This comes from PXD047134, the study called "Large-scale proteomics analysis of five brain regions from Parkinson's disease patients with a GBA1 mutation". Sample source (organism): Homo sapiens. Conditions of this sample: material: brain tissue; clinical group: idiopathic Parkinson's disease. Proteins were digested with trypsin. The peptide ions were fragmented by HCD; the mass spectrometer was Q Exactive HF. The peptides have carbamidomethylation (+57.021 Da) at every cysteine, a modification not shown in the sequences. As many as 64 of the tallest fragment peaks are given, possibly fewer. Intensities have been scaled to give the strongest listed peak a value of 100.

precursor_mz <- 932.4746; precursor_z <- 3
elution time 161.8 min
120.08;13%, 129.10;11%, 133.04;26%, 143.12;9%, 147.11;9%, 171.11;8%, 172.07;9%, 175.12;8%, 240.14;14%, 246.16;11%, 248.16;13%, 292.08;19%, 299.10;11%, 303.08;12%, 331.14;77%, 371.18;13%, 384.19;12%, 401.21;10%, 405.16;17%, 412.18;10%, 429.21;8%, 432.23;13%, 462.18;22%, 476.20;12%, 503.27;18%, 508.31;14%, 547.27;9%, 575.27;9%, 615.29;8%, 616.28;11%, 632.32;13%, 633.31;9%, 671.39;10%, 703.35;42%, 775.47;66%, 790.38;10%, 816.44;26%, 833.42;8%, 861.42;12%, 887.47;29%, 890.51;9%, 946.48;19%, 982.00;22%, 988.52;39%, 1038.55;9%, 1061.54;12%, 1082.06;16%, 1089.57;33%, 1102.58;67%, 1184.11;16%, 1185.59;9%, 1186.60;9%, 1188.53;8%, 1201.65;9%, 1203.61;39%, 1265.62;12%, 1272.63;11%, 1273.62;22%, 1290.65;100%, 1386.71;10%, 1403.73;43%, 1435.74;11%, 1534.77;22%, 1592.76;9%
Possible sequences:
1) GNSGLGFSIAGGIDNPHVPDDPGIFITK 0.99
Modified residues: none
Formula: C125H191N33O40
Protein: Disks large homolog 3 (DLG3, Q92796)
Species: Homo sapiens
Fragment matches:
120.08;13% "immonium F", 129.10;11% "y1-H2O", 133.04;26% "unknown", 143.12;9% "unknown", 147.11;9% "y1", 171.11;8% "unknown", 172.07;9% "b2", 175.12;8% "unknown", 240.14;14% "unknown", 246.16;11% "unknown", 248.16;13% "y2", 292.08;19% "unknown", 299.10;11% "b4-NH3", 303.08;12% "unknown", 331.14;77% "unknown", 371.18;13% "unknown", 384.19;12% "unknown", 401.21;10% "a5", 405.16;17% "unknown", 412.18;10% "b5-NH3", 429.21;8% "b5", 432.23;13% "unknown", 462.18;22% "unknown", 476.20;12% "unknown", 503.27;18% "y9++", 508.31;14% "y4", 547.27;9% "unknown", 575.27;9% "unknown", 615.29;8% "b7-H2O", 616.28;11% "b7-NH3", 632.32;13% "unknown", 633.31;9% "b7", 671.39;10% "unknown", 703.35;42% "unknown", 775.47;66% "y7", 790.38;10% "unknown", 816.44;26% "unknown", 833.42;8% "b9", 861.42;12% "unknown", 887.47;29% "unknown", 890.51;9% "y8", 946.48;19% "y18++", 982.00;22% "y19++", 988.52;39% "unknown", 1038.55;9% "y20++", 1061.54;12% "unknown", 1082.06;16% "y21++", 1089.57;33% "unknown", 1102.58;67% "y10", 1184.11;16% "y23++", 1185.59;9% "unknown", 1186.60;9% "unknown", 1188.53;8% "unknown", 1201.65;9% "y11", 1203.61;39% "unknown", 1265.62;12% "b26-H2O++", 1272.63;11% "unknown", 1273.62;22% "unknown", 1290.65;100% "unknown", 1386.71;10% "unknown", 1403.73;43% "unknown", 1435.74;11% "y13", 1534.77;22% "unknown", 1592.76;9% "unknown"
Likely interfering peptide: AVCMLSNTTAIAEAWAR, 2+, precursor 932.96. Ions: 171.11 is b2 | 175.12 is y1 | 246.16 is y2 | 331.14 is b3 | 432.23 is y3 | 575.27 is b5 | 632.32 is y5 | 703.35 is y6 | 816.44 is y7 | 887.47 is y8 | 988.52 is y9 | 1089.57 is y10 | 1203.61 is y11 | 1290.65 is y12 | 1403.73 is y13 | 1534.77 is y14